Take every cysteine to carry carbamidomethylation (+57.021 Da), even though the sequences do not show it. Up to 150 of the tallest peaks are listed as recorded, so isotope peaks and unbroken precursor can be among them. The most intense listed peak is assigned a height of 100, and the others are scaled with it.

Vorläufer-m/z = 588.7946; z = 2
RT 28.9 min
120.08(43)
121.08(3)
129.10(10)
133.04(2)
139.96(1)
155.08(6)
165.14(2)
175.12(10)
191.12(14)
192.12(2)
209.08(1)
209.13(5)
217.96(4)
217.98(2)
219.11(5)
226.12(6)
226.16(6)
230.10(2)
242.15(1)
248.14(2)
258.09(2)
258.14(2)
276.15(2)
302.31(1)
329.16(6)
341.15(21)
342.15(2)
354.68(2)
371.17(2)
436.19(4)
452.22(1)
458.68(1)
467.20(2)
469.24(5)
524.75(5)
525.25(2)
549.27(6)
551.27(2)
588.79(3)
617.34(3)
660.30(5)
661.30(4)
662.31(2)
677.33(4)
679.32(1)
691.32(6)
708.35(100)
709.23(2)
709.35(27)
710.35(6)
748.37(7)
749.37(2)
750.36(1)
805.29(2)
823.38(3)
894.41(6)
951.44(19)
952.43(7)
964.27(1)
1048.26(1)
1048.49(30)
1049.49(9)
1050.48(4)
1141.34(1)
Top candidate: KPGADPCLYR
Estimated probability: 99%
Could also be: none
Modified residues: only the fixed ones
Formula: C51H81N15O15S
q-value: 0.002
Protein: Pro-epidermal growth factor (Egf, P01132)
Position in protein: 745-754
Species: Mus musculus
Specificity: one end was not made by the enzyme
Interpreted peaks: 133.04 (C(cam) immonium), 155.08 (internal PG), 175.12 (y1), 209.13 (b2-NH3), 226.12 (b5-H2O^2), 226.16 (b2), 230.10 (internal PC-CO), 258.09 (internal PC), 341.15 (internal PGAD), 342.15 (internal PGAD M+1), 354.68 (y5^2), 371.17 (internal PCL), 452.22 (b5-NH3), 469.24 (b5), 524.75 (y9^2), 525.25 (y9^2 M+1), 549.27 (b6-NH3), 588.79 (prec^2), 691.32 (y5-NH3), 708.35 (y5), 709.35 (y5 M+1), 710.35 (y5 M+2), 823.38 (y6), 894.41 (y7), 951.44 (y8), 952.43 (y8 M+1), 1048.49 (y9), 1049.49 (y9 M+1), 1050.48 (y9 M+2)

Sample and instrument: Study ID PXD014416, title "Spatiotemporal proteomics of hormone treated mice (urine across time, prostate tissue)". Organism of origin: Mus musculus. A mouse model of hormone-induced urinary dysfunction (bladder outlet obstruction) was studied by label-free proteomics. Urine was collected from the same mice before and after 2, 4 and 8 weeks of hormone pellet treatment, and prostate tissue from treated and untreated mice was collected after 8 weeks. Conditions of this sample: material: urine; treatment: untreated (before hormone pellet); time: 0 weeks. For digestion, trypsin was used. The spectra come from Q Exactive, and fragmentation was by HCD.